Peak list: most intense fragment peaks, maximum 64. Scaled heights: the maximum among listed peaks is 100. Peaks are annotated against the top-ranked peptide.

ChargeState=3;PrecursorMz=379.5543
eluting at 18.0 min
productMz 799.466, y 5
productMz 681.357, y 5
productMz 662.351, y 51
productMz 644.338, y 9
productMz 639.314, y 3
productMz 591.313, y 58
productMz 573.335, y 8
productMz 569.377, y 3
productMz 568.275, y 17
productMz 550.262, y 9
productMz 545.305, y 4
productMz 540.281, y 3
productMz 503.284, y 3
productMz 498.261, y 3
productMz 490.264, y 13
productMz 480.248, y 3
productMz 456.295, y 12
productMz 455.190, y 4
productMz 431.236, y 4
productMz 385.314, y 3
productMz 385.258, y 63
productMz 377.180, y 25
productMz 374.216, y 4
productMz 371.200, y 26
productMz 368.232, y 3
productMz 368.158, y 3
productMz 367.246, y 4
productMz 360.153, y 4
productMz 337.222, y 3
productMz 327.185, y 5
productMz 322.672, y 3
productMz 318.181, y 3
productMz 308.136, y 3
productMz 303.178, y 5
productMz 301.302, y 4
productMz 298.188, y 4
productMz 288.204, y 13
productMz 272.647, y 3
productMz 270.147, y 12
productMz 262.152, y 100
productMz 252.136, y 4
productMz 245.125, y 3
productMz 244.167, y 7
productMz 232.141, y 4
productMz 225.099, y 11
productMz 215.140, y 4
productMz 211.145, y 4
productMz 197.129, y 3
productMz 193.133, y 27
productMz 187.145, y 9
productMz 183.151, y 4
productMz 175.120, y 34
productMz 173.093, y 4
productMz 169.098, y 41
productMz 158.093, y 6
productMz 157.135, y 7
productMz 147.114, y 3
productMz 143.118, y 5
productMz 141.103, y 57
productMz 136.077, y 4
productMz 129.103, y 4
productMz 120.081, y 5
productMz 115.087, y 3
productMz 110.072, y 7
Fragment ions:
175.120  y1 +R
288.204  y2 +L
385.258  y3 +P
193.133  y3(2+)
456.295  y4 +A
569.377  y5 +L
799.466  y7 +TE
568.275  b5
681.357  b6 +L
158.093  y1-NH3
367.246  y3-H2O
368.232  y3-NH3
503.284  y9-H2O(2+)
550.262  b5-H2O
540.281  a5
368.158  int HTE
455.190  int SHTE
110.072  imm(H)
Best match: LSHTELAPLR (confidence 99%)
Intensity explained: 29%; Bonds covered: 6 of 9; Protein's organism: Homo sapiens; Peptide ends: one end was not made by the enzyme; Residues whose order the peaks leave open: L1-H3, T4-E5

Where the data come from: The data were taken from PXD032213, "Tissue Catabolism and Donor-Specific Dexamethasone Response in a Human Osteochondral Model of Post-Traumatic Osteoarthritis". Biological source: Homo sapiens. Sample conditions: material: explant culture medium; clinical group: normal (Collins grade 0-1); treatment: no treatment; time: pooled medium days 3-21; medium: low-glucose phenol red-free DMEM. The enzyme used for digestion was trypsin. Instrument = Q Exactive HF-X; fragmentation = HCD.